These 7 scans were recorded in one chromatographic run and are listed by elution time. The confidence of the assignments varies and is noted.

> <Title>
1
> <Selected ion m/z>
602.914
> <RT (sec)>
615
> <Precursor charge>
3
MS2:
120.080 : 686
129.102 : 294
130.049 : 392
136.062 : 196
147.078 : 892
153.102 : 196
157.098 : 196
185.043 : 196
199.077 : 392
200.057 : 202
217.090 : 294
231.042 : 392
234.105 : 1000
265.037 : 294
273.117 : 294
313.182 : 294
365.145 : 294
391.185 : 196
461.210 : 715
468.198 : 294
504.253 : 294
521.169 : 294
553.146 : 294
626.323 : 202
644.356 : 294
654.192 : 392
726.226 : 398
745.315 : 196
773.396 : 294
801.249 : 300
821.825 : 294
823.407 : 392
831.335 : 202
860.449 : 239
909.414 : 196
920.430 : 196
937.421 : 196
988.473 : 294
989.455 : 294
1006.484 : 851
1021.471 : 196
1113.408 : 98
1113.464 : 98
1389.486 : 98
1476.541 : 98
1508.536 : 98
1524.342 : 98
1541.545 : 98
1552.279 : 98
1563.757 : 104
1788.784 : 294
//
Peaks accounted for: {"imm. F": 120.08, "y1-NH3": 130.05, "y1": 147.08, "y2": 234.11, "b3": 553.15, "b4": 654.19, "b5": 801.25, "b13-H2O++": 821.83, "y8": 909.41, "y9-H2O": 988.47, "y9-NH3": 989.46, "y9": 1006.48}
Best match: SGC(+305.07)TFPSKPSFESQ
Match probability: 0.40

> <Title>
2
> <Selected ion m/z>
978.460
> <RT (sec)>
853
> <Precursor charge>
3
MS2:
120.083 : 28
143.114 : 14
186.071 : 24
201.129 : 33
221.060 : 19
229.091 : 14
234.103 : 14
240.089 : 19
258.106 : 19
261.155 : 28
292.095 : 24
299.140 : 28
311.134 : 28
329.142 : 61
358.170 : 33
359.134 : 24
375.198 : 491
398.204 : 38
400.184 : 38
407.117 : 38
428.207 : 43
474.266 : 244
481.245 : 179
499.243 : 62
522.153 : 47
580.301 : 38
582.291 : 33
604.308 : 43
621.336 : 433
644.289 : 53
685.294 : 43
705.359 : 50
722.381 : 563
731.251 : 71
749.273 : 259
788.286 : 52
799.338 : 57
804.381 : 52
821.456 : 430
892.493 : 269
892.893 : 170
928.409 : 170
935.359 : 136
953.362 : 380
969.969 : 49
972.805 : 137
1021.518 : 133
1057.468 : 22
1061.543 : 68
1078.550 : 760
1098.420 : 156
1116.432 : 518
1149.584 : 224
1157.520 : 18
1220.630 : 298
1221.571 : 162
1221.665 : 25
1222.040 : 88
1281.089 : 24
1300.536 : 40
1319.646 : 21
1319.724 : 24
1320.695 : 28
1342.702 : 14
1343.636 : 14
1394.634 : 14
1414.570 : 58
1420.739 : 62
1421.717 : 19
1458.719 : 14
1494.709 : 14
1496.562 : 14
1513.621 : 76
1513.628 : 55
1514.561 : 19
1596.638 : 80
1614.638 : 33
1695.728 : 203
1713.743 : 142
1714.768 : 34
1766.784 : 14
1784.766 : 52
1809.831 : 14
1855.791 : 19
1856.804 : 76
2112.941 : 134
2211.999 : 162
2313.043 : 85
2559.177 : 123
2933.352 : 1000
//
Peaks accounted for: {"imm. F": 120.08, "b2": 221.06, "int(NN)": 229.09, "int(AGE)": 258.11, "y2": 261.16, "b3": 292.10, "y3-NH3": 358.17, "y3": 375.20, "int(PSNV)": 398.20, "b4": 407.12, "y4": 474.27, "int(LGFY)": 481.25, "b5": 522.15, "y5-NH3": 604.31, "y5": 621.34, "y6-NH3": 705.36, "y6": 722.38, "b8": 749.27, "b9-H2O": 788.29, "y7": 821.46, "y8": 892.49, "b10-H2O": 935.36, "b10": 953.36, "y9": 1021.52, "y10-NH3": 1061.54, "y10": 1078.55, "b11-H2O": 1098.42, "b11": 1116.43, "y11": 1149.58, "y12": 1220.63, "b13": 1300.54, "b14": 1414.57, "y14": 1420.74, "b15": 1513.63, "b16-H2O": 1596.64, "b17-H2O": 1695.73, "b17": 1713.74, "b18-H2O": 1766.78, "b18": 1784.77, "b19": 1855.79, "b22": 2112.94, "b23": 2212.00, "b24": 2313.04, "b26": 2559.18, "p": 2933.35}
Best match: M(+31.99)GADDGGLGFYPSNVTVAAGEAVTFVNNK
Match probability: 0.90

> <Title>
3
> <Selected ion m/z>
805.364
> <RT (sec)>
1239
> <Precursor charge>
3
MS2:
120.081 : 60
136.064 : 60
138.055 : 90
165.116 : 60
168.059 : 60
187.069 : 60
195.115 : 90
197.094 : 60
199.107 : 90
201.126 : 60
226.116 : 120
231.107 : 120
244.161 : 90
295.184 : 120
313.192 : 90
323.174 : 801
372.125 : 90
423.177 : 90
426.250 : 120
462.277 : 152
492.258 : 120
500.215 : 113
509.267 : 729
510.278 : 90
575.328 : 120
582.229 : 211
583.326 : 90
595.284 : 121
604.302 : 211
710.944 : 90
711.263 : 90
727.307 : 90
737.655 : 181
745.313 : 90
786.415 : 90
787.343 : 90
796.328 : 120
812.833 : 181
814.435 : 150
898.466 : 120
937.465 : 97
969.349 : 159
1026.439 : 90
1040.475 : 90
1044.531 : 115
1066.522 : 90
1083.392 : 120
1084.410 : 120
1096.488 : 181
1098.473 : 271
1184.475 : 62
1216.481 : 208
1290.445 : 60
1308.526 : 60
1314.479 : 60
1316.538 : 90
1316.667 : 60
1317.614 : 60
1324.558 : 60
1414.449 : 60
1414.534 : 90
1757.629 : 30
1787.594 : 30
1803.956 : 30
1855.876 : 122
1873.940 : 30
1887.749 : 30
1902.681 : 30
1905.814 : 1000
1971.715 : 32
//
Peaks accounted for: {"y2": 244.16, "y3-H3PO4": 313.19, "b5": 509.27, "y5": 582.23, "int(PPQPPS)": 604.30, "y6": 711.26, "y14++": 812.83, "y8": 969.35, "y9": 1083.39, "y12-H3PO4": 1316.54, "y12": 1414.53, "y17": 1905.81}
Best match: VSPPQPPSPITETNEEEGNS(+79.97)PK
Match probability: 0.90

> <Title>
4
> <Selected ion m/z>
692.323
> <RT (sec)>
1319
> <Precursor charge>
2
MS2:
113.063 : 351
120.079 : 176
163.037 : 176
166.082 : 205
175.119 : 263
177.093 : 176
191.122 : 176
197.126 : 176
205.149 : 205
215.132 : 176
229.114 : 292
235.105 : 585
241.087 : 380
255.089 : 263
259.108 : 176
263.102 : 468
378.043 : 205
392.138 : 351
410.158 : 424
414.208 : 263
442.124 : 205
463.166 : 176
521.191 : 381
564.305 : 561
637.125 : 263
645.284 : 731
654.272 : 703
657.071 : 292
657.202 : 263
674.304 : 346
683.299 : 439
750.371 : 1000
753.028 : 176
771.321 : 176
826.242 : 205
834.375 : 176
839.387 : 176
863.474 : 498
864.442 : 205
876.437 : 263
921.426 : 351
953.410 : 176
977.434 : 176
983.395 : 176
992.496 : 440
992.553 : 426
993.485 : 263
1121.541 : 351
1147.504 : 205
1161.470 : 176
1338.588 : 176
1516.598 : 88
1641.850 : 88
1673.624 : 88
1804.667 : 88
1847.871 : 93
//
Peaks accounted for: {"imm. F": 120.08, "y1": 175.12, "a2": 235.11, "b2": 263.10, "b3": 392.14, "b4": 521.19, "y4": 564.31, "y6": 750.37, "y7": 863.47, "y8": 992.50, "y9": 1121.54}
Best match: DFEQ(+0.98)IADFLER
Match probability: 0.90

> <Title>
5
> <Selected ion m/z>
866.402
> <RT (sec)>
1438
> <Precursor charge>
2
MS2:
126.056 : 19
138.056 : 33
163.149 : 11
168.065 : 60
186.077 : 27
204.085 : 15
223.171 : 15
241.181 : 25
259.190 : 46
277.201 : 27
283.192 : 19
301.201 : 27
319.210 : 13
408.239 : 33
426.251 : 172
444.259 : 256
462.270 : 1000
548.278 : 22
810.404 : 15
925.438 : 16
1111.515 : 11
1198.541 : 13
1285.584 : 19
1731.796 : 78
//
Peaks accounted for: {"y5": 548.28, "y7": 810.40, "y8": 925.44, "y9": 1111.52, "y10": 1198.54, "y11": 1285.58, "p": 1731.80}
Best match: VVTM(+15.99)SSWDYVSTGQR
Match probability: 0.90

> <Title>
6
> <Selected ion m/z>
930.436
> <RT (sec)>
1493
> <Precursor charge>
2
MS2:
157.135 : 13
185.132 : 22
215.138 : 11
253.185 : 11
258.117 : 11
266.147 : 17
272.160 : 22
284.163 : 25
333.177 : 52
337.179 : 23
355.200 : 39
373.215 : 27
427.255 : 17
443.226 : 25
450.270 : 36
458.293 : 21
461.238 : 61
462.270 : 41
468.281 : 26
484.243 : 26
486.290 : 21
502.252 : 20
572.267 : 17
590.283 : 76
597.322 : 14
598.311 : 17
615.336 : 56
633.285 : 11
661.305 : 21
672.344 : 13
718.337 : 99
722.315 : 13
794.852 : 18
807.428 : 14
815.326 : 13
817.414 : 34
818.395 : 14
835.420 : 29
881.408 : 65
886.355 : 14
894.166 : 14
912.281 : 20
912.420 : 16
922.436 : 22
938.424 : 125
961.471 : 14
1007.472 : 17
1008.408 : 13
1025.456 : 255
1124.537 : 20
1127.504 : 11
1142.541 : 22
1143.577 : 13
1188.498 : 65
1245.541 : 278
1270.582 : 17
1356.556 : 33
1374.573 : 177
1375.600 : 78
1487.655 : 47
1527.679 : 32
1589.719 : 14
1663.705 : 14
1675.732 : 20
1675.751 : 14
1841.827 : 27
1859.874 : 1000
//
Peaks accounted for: {"a2": 157.14, "int(TL)": 215.14, "b3": 272.16, "y3": 333.18, "b4-H2O": 355.20, "b4": 373.22, "y4-H2O": 443.23, "y4": 461.24, "b5-H2O": 468.28, "b5": 486.29, "y5-H2O": 572.27, "y5": 590.28, "b6-H2O": 597.32, "b6": 615.34, "y6": 661.31, "b7": 672.34, "y7": 718.34, "y15++": 794.85, "a8": 807.43, "b8-H2O": 817.41, "b8": 835.42, "y8": 881.41, "b9": 922.44, "y9": 938.42, "b10-H2O": 961.47, "y10-NH3": 1008.41, "y10": 1025.46, "b11-H2O": 1124.54, "b11": 1142.54, "y11": 1188.50, "y12": 1245.54, "b13": 1270.58, "y13-H2O": 1356.56, "y13": 1374.57, "y14": 1487.66, "b15": 1527.68, "y16": 1675.75, "p": 1859.87}
Best match: ALSTLEGYSGYGAEQGEK
Match probability: 0.99

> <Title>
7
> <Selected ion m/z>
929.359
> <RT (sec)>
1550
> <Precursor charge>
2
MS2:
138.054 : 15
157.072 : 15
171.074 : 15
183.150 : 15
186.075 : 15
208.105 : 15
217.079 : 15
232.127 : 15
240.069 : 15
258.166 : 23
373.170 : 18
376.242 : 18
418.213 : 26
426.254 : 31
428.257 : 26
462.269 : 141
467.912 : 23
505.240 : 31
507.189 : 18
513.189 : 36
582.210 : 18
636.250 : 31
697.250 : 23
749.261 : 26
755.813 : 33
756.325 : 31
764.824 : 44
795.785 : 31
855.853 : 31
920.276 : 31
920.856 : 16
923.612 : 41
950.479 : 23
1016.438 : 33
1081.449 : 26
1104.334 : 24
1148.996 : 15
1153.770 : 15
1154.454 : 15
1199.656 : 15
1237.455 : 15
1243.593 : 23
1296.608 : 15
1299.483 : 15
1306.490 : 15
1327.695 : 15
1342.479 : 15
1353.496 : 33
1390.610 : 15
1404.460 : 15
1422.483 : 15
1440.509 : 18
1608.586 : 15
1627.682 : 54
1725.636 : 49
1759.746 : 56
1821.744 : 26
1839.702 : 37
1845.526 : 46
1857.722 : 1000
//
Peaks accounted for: {"y2": 232.13, "y3": 418.21, "y4": 505.24, "b16-H3PO4++": 764.82, "p-NH3++": 920.86, "y9": 1016.44, "b13-H3PO4": 1154.45, "y12": 1243.59, "b14": 1353.50, "y13": 1390.61, "b15-H2O": 1422.48, "b15": 1440.51, "b16-H2O": 1608.59, "b17-H3PO4": 1627.68, "b17": 1725.64, "p": 1857.72}
Best match: GGS(+79.97)GEM(+15.99)GAVSHDATSWVN
Match probability: 0.85

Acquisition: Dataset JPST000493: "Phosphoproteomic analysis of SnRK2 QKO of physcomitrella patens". Phosphopeptide analysis by LC-MS/MS on a TripleTOF 5600; identification with Mascot and label-free quantification with Skyline. The sample: organism: Physcomitrella patens. Digestion was done with trypsin. The instrument in this experiment was TripleTOF 5600.